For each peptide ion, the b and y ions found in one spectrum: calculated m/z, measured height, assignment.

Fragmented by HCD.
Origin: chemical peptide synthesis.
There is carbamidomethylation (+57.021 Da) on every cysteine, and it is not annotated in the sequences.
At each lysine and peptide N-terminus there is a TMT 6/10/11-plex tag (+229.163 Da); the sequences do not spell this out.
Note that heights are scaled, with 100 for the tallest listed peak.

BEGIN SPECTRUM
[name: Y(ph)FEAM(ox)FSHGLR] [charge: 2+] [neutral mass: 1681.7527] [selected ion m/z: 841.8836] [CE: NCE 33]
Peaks
(175.119; 100) [y1],(288.203; 16) [y2],(345.224; 47) [y3],(473.200; 71) [b1],(482.283; 37) [y4]
(569.315; 30) [y5],(620.268; 20) [b2],(669.775; 5) [b8 2+],(698.286; 8) [b9 2+],(716.384; 35) [y6]
(749.311; 59) [b3],(754.828; 6) [b10 2+],(820.348; 41) [b4],(934.456; 15) [y8],(967.383; 8) [b5]
(1063.499; 7) [y9],(1210.567; 10) [y10],(1508.648; 10) [b10]
END SPECTRUM

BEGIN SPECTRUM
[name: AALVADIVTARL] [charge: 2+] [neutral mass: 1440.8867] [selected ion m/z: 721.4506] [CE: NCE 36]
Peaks
(301.207; 43) [b1],(359.240; 7) [y3],(372.244; 43) [b2],(460.288; 7) [y4],(485.328; 46) [b3]
(584.397; 26) [b4],(655.434; 13) [b5],(672.440; 82) [y6],(770.461; 100) [b6],(787.467; 9) [y7]
(858.504; 22) [y8],(883.545; 31) [b7],(957.573; 25) [y9],(982.613; 15) [b8],(1070.657; 20) [y10]
(1141.694; 25) [y11]
END SPECTRUM

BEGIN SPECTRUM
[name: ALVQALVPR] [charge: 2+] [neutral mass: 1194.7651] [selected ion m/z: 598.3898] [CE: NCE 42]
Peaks
(175.119; 49) [y1],(272.172; 100) [y2],(301.207; 89) [b1],(342.214; 1) [y6 2+],(371.240; 13) [y3]
(414.291; 69) [b2],(484.324; 8) [y4],(513.360; 51) [b3],(555.361; 12) [y5],(641.418; 52) [b4]
(683.420; 14) [y6],(712.456; 87) [b5],(782.488; 16) [y7],(825.540; 36) [b6],(895.572; 17) [y8]
(924.608; 8) [b7]
END SPECTRUM

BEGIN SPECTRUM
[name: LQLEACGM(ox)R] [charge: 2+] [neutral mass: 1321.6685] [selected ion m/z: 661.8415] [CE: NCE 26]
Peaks
(175.119; 38) [y1],(343.254; 79) [b1],(379.176; 6) [y3],(471.313; 44) [b2],(610.244; 47) [y5]
(713.440; 100) [b4],(739.286; 14) [y6],(784.477; 42) [b5],(852.370; 23) [y7],(944.507; 38) [b6]
(980.429; 47) [y8],(1001.529; 25) [b7],(1148.564; 21) [b8]
END SPECTRUM

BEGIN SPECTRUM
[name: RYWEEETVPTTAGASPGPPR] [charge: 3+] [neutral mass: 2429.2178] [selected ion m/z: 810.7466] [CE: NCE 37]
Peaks
(175.119; 8) [y1],(262.153; 3) [y5 2+],(272.172; 2) [y2],(368.211; 2) [b3 2+],(369.224; 5) [y3]
(386.271; 5) [b1],(426.246; 5) [y4],(432.732; 9) [b4 2+],(497.253; 19) [b5 2+],(506.265; 19) [y11 2+]
(523.299; 31) [y5],(554.791; 4) [y12 2+],(561.775; 53) [b6 2+],(610.331; 17) [y6],(612.298; 61) [b7 2+]
(661.833; 21) [b8 2+],(681.368; 10) [y7],(710.359; 3) [b9 2+],(735.414; 2) [b3],(738.389; 51) [y8]
(760.883; 2) [b10 2+],(809.426; 32) [y9],(864.457; 6) [b4],(875.436; 3) [b13 2+],(910.474; 37) [y10]
(993.499; 9) [b5],(1011.522; 27) [y11],(1108.575; 100) [y12],(1122.542; 13) [b6],(1207.643; 14) [y13]
(1223.589; 23) [b7],(1308.691; 2) [y14],(1322.658; 18) [b8]
END SPECTRUM

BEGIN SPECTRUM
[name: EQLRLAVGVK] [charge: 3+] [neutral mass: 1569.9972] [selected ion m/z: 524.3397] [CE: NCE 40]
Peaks
(359.213; 23) [b1],(376.276; 54) [y1],(378.732; 36) [b4 2+],(435.274; 5) [b5 2+],(470.793; 11) [b6 2+]
(475.344; 18) [y2],(486.332; 3) [y7 2+],(487.271; 49) [b2],(520.327; 6) [b7 2+],(532.366; 100) [y3]
(542.874; 3) [y8 2+],(548.837; 16) [b8 2+],(598.372; 9) [b9 2+],(600.355; 22) [b3],(606.903; 21) [y9 2+]
(631.434; 42) [y4],(702.471; 29) [y5],(756.457; 3) [b4],(815.555; 18) [y6],(940.578; 5) [b6]
(1039.646; 7) [b7],(1096.668; 6) [b8],(1195.736; 5) [b9]
END SPECTRUM

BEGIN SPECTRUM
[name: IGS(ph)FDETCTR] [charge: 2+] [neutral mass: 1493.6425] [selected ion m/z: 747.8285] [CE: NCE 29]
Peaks
(175.119; 37) [y1],(276.167; 14) [y2],(343.254; 49) [b1],(400.276; 33) [b2],(436.197; 10) [y3]
(537.245; 49) [y4],(666.288; 100) [y5],(781.315; 12) [y6],(829.369; 18) [b5],(928.383; 42) [y7]
(958.412; 8) [b6]
END SPECTRUM

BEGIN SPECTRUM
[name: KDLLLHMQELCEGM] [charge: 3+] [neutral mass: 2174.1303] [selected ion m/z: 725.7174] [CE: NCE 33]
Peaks
(150.058; 24) [y1],(207.080; 15) [y2],(351.731; 22) [b2 2+],(408.273; 6) [b3 2+],(464.815; 15) [b4 2+]
(496.153; 13) [y4],(521.357; 44) [b5 2+],(589.887; 90) [b6 2+],(655.407; 41) [b7 2+],(702.455; 6) [b2]
(719.436; 35) [b8 2+],(783.958; 100) [b9 2+],(815.539; 4) [b3],(840.500; 41) [b10 2+],(920.515; 6) [b11 2+]
(928.623; 6) [b4],(985.036; 4) [b12 2+],(1013.547; 4) [b13 2+],(1041.707; 16) [b5],(1178.766; 4) [b6]
END SPECTRUM

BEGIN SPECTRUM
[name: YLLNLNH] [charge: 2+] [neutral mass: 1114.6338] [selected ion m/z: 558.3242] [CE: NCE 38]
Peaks
(156.077; 100) [y1],(270.120; 22) [y2],(383.204; 3) [y3],(393.234; 35) [b1],(497.247; 2) [y4]
(506.318; 58) [b2],(619.402; 50) [b3],(733.445; 91) [b4],(846.529; 22) [b5],(960.572; 23) [b6]
END SPECTRUM

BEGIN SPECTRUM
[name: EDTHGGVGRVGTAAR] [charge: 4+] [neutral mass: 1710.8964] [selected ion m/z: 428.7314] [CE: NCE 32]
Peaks
(175.119; 8) [y1],(317.193; 2) [y3],(356.677; 4) [b4 2+],(359.213; 3) [b1],(379.879; 21) [y12 3+]
(385.188; 2) [b5 2+],(394.230; 3) [y8 2+],(413.221; 2) [b10 3+],(413.562; 19) [y13 3+],(413.698; 2) [b6 2+]
(418.241; 2) [y4],(443.764; 2) [y9 2+],(463.232; 1) [b7 2+],(472.275; 15) [y10 2+],(474.240; 44) [b2]
(500.786; 100) [y11 2+],(513.269; 2) [b14 3+],(569.315; 4) [y12 2+],(574.331; 5) [y6],(575.287; 20) [b3]
(677.353; 2) [y14 2+]
END SPECTRUM

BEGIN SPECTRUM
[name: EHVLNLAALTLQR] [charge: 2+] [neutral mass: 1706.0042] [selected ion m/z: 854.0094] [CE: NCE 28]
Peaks
(175.119; 44) [y1],(303.178; 8) [y2],(359.213; 72) [b1],(416.262; 8) [y3],(468.279; 49) [b6 2+]
(496.272; 82) [b2],(503.798; 33) [b7 2+],(517.309; 13) [y4],(539.316; 36) [b8 2+],(595.340; 64) [b3]
(595.858; 5) [b9 2+],(630.393; 15) [y5],(646.382; 3) [b10 2+],(674.907; 15) [y12 2+],(701.430; 15) [y6]
(708.424; 28) [b4],(772.468; 31) [y7],(822.467; 49) [b5],(885.552; 23) [y8],(935.551; 23) [b6]
(999.595; 51) [y9],(1006.588; 21) [b7],(1077.625; 23) [b8],(1112.679; 100) [y10],(1190.709; 13) [b9]
(1211.747; 54) [y11],(1291.757; 5) [b10],(1348.806; 56) [y12]
END SPECTRUM

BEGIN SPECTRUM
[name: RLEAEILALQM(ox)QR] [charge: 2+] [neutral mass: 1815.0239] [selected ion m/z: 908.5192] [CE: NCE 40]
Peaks
(175.119; 100) [y1],(303.178; 44) [y2],(386.271; 62) [b1],(471.285; 36) [b6 2+],(499.355; 10) [b2]
(527.827; 80) [b7 2+],(563.345; 89) [b8 2+],(619.887; 20) [b9 2+],(628.398; 49) [b3],(683.916; 20) [b10 2+]
(699.435; 13) [b4],(757.434; 2) [b11 2+],(828.478; 67) [b5],(941.562; 38) [b6],(1054.646; 44) [b7]
(1125.683; 84) [b8],(1238.767; 38) [b9]
END SPECTRUM